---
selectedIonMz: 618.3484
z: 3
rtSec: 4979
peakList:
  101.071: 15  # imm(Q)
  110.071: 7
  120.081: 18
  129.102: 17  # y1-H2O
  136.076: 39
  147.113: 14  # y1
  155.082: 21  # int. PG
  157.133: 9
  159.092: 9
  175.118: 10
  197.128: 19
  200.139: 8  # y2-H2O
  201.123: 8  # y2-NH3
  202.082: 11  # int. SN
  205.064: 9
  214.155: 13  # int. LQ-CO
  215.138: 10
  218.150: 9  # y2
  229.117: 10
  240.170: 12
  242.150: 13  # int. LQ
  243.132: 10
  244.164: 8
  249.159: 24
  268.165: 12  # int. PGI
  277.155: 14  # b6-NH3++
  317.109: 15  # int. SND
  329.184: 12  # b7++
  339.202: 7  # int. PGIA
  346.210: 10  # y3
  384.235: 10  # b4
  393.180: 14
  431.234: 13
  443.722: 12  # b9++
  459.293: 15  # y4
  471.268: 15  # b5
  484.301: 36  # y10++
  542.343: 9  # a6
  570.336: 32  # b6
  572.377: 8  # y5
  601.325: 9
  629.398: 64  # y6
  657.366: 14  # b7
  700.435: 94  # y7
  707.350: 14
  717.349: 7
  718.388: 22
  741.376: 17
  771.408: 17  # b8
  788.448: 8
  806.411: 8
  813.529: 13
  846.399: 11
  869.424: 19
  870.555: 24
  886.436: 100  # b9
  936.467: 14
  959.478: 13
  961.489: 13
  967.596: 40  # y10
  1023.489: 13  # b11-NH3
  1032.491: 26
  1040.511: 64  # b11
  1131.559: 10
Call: RAGVSVSNDPGIAGLLQAK (0.99)
Theoretical neutral mass: 1852.0167 Da; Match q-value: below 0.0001; Measured neutral mass: 1852.023 Da; Residues the ladder does not order: R1-V4, P10-G11

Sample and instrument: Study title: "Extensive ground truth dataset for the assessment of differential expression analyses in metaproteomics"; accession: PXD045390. Protein digestion was performed with trypsin. Note that the data were acquired on Orbitrap Exploris 480 with HCD fragmentation.